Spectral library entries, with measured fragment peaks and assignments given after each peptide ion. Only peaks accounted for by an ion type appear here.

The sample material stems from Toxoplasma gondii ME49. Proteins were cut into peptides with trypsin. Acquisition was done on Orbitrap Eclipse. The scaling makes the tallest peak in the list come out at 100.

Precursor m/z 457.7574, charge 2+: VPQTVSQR
1. 84.044; 28 = imm(Q-NH3)
2. 101.070; 9 = imm(Q)
3. 112.086; 4 = imm(R-NH3)
4. 157.108; 4 = y1-H2O
5. 158.092; 4 = y1-NH3
6. 169.133; 10 = a2
7. 175.118; 31 = y1
8. 197.128; 7 = b2
9. 198.123; 8 = int. PQ-CO
10. 226.118; 27 = int. PQ
11. 286.150; 4 = y2-NH3
12. 303.177; 7 = y2
13. 327.166; 6 = int. PQT
14. 350.691; 14 = y6-H2O(2+)
15. 373.182; 4 = y3-NH3
16. 390.208; 13 = y3
17. 399.221; 24 = y7-H2O(2+)
18. 399.709; 29 = y7-NH3(2+)
19. 408.223; 100 = y7(2+)
20. 426.236; 5 = b4
21. 489.278; 15 = y4
22. 590.326; 77 = y5
23. 700.374; 8 = y6-H2O
24. 701.360; 13 = y6-NH3
25. 718.385; 59 = y6
26. 815.439; 25 = y7
Match confidence: near certain, 99%

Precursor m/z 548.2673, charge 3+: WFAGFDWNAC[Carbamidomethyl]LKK
1. 120.081; 78 = imm(F)
2. 129.102; 26 = y1-H2O
3. 130.086; 13 = y1-NH3
4. 147.113; 21 = y1
5. 159.092; 100 = imm(W)
6. 177.102; 8 = int. GF-CO
7. 191.118; 10 = int. FA-CO
8. 205.097; 6 = int. GF
9. 219.113; 12 = int. FA
10. 242.186; 6 = int. LK
11. 257.197; 5 = y2-H2O
12. 263.103; 8 = int. FD
13. 275.209; 12 = y2
14. 276.136; 8 = int. FAG
15. 306.162; 29 = a2
16. 320.125; 6 = int. GFD
17. 334.157; 9 = b2
18. 391.165; 11 = int. AGFD
19. 451.736; 6 = y7-NH3(2+)
20. 460.244; 7 = y7(2+)
21. 517.762; 7 = y8(2+)
22. 591.297; 7 = y9(2+)
23. 619.365; 31 = y5
24. 619.808; 21 = y10(2+)
25. 655.328; 21 = y11(2+)
26. 655.828; 28 = y11(2+) M+1
27. 716.383; 11 = y6-NH3
28. 728.867; 8 = y12(2+)
29. 733.409; 38 = y6
30. 919.489; 27 = y7
31. 1017.482; 5 = y8-NH3
32. 1034.520; 24 = y8
33. 1181.589; 7 = y9
34. 1238.622; 8 = y10
35. 1239.626; 11 = y10 M+1
Match confidence: near certain, 99%